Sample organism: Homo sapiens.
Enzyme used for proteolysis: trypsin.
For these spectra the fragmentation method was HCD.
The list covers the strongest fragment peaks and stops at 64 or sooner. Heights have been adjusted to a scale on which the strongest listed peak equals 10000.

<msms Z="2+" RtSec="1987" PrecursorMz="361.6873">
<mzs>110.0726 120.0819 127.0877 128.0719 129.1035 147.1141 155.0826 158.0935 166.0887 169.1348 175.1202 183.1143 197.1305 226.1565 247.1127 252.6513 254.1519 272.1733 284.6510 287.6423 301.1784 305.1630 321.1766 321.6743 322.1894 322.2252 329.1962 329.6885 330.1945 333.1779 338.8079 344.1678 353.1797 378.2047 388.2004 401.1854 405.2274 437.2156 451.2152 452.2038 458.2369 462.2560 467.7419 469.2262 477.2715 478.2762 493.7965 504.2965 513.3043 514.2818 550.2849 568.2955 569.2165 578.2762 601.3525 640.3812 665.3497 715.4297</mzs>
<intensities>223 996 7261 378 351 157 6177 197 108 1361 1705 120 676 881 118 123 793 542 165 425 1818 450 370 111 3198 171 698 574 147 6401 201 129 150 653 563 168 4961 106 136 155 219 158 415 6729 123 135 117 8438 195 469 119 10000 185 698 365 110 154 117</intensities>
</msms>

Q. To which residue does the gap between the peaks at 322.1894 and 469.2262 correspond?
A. Difference 147.0368, in line with methionine (M) with oxidation (residue mass 147.0354).

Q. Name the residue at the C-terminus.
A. Arginine, i.e. R.

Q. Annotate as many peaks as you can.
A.
F immonium 120.08
a2 127.09
b2 155.08
y1-17 158.09
int(PV-28) 169.13
y1 175.12
int(PV) 197.13
a3 226.16
int(VM(ox)) 247.11
y4-64^2 252.65
b3 254.15
y4^2 284.65
y5-64^2 301.18
y2-17 305.16
y2 322.19
parent-64^2 329.69
y5^2 333.18
int(PVM(ox)) 344.17
parent-17^2 353.18
b4 401.19
y3-64 405.23
y3-18 451.22
y3-17 452.20
y3 469.23
y4-64 504.30
y4-18 550.28
y4 568.30
y5-64 601.35
y5 665.35

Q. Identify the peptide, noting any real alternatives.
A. GPVM(ox)FR
Confidence: very strong, 99%
Not ruled out: n/a

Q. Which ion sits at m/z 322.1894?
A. Ion: y2. m/z: 322.1894. Corresponds to the last 2 residues (FR), charge 1+.

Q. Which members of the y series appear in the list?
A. y1, y2, y3, y4 and y5.

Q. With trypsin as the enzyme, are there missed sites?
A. No.

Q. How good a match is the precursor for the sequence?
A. The calculated m/z comes out at 361.6863, for an error of +2.6 ppm.